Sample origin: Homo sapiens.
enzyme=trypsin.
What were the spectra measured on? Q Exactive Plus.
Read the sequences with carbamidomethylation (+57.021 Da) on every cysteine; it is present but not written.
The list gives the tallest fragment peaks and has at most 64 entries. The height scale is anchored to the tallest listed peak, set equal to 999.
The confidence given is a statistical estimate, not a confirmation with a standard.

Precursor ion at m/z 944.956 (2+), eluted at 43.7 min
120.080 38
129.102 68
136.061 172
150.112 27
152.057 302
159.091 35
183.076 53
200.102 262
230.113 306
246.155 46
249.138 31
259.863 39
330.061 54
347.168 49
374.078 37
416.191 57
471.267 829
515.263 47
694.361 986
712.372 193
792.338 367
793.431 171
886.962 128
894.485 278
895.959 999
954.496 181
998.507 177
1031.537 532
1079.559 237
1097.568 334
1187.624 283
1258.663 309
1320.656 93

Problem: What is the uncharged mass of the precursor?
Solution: Taking the proton mass 1.00728 off the m/z and then multiplying by 2 gives 1887.897 Da.

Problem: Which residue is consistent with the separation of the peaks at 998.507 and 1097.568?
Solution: The two peaks differ by 99.061; this matches valine (V), residue mass 99.068.

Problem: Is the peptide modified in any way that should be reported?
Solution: Yes, the peptide has phosphorylation on S14.

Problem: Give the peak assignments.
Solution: 895.959 -> precursor-H3PO4²⁺; 694.361 -> y7-H3PO4; 471.267 -> y4; 1031.537 -> y10-H3PO4; 792.338 -> y7; 1097.568 -> b11; 1258.663 -> y13-H3PO4; 1187.624 -> y12-H3PO4; 894.485 -> y9-H3PO4; 200.102 -> b2; 1079.559 -> b11-H2O; 998.507 -> b10; 793.431 -> y8-H3PO4; 1320.656 -> b14-H3PO4; 416.191 -> b4-H2O; 183.076 -> b2-NH3; 347.168 -> b3; 515.263 -> b5-H2O; 246.155 -> y2; 120.080 -> Imm-F

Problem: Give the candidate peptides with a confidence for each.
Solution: AQFSVAGVHTVPGS[Phospho]PQAR
Estimated confidence: high, 99%
Next best: none in contention

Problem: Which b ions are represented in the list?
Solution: b2, b3, b10 and b11.